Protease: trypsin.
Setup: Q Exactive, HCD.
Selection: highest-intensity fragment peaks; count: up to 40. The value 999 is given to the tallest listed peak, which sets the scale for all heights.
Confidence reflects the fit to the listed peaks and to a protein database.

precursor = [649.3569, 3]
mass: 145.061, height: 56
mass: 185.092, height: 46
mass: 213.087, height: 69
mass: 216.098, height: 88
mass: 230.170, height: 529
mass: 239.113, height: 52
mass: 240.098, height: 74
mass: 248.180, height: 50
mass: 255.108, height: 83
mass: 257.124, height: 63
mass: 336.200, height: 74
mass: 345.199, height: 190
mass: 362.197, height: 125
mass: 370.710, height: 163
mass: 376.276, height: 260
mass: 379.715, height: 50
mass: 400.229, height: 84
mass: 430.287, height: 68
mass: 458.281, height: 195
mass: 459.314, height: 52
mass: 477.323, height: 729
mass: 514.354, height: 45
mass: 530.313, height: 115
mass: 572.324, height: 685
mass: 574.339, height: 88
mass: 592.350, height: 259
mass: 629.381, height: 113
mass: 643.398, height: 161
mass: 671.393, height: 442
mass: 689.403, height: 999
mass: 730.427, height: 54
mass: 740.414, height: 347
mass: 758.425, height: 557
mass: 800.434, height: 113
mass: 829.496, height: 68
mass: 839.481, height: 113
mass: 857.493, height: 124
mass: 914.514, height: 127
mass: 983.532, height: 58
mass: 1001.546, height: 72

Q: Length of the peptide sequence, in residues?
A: Residues: 14.

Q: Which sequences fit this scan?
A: (tmt)-DINVSVGSQQPDTK(tmt)
Certainty: almost certain, 99%

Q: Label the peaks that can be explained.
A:
145.061	internal GS
185.092	internal PD-28
213.087	internal PD
216.098	internal SQ
230.170	whole tag
257.124	internal QQ
336.200	y4-18(2+)
345.199	b1
376.276	y1
400.229	y5-18(2+)
430.287	a2
458.281	b2
459.314	y2-18
477.323	y2
572.324	b3
574.339	y3-18
592.350	y3
643.398	a4
671.393	b4
689.403	y4
730.427	a5
740.414	b5-18
758.425	b5
800.434	y5-17
829.496	a6
839.481	b6-18
857.493	b6
914.514	b7
983.532	b8-18
1001.546	b8

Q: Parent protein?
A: Lipopolysaccharide-responsive and beige-like anchor protein (LRBA, P50851), residues 964 to 977.

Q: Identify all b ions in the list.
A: b1, b2, b3, b4, b5, b6, b7 and b8.

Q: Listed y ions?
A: y1, y2, y3 and y4.

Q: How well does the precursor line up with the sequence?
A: Calculation gives m/z 649.3580, hence an error of -1.7 ppm.